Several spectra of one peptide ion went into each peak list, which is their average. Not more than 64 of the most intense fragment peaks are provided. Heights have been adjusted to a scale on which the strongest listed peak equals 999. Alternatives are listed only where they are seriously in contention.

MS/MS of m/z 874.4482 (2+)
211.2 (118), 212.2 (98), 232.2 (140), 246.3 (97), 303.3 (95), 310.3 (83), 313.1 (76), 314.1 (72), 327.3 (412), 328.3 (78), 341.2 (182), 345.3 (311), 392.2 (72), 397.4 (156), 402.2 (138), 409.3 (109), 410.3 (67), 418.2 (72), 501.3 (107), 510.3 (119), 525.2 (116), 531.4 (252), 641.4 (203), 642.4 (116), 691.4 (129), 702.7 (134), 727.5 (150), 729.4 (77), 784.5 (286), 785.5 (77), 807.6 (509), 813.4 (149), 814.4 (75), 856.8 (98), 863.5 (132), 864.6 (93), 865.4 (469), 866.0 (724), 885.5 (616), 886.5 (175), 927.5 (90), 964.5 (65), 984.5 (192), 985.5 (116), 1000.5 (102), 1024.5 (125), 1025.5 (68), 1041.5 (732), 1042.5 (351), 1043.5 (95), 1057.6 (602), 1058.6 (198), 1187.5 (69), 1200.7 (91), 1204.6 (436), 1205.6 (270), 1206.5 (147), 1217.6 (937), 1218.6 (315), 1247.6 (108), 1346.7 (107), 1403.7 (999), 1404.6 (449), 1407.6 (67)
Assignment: KPL(+6)WC(cam)GDTGPEVVQR
Probability: 99%
Modifications: a heavy SILAC label on L3 and carbamidomethylation on C5; Backbone bonds with an ion: 10 of 14; Species: Escherichia coli; Residues the ladder does not order: K1-L3, P10-E11, Q14-R15
Interpreted peaks:
303.3 y2 +QR
402.2 y3 +V
501.3 y4 +V
727.5 y6 +PE
784.5 y7 +G
885.5 y8 +T
1000.5 y9 +D
1057.6 y10 +G
1217.6 y11 +C(cam)
1403.7 y12 +W
702.7 y12(2+)
345.3 b3 +KPL(+6)
531.4 b4 +W
691.4 b5 +C(cam)
863.5 b7 +GD
964.5 b8 +T
1247.6 b11 +GPE
1346.7 b12 +V
1200.7 y11-NH3
327.3 b3-H2O
865.4 prec-H2O(2+)
785.5 y7 M+1
864.6 b7 M+1
886.5 y8 M+1
1058.6 y10 M+1
1218.6 y11 M+1
1404.6 y12 M+1

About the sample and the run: Origin (species): Escherichia coli. Frag. method: HCD. The fragment scans are low resolution (about ±0.5 m/z).